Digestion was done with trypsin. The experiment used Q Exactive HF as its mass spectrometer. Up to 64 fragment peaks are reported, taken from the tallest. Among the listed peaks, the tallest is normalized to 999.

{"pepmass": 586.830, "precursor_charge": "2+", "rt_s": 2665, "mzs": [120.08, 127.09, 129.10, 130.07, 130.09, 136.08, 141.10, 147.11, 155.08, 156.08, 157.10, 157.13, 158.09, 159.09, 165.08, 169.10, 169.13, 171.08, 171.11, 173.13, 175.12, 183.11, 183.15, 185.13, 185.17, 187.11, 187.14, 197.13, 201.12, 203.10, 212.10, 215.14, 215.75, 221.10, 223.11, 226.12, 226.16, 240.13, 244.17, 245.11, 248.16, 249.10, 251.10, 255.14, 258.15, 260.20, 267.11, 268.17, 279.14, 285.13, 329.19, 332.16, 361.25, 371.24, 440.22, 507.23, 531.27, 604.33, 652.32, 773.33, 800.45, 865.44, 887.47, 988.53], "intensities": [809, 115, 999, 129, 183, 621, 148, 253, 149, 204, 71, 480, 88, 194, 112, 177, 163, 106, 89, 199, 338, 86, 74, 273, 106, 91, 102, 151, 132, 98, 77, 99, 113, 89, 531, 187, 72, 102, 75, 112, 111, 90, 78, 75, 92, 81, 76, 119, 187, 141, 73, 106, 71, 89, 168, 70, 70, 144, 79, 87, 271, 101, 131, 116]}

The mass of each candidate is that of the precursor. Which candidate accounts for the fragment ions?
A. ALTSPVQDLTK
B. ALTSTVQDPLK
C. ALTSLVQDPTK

The answer is ALTSPVQDLTK, option A.

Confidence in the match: 0.99
Assigned peaks:
y1 147.11
y2 248.16
y3 361.25
y5 604.33
y7 800.45
y8 887.47
y9 988.53
b2 185.13
y1-H2O 129.10
y1-NH3 130.09
b3-H2O 268.17
a2 157.13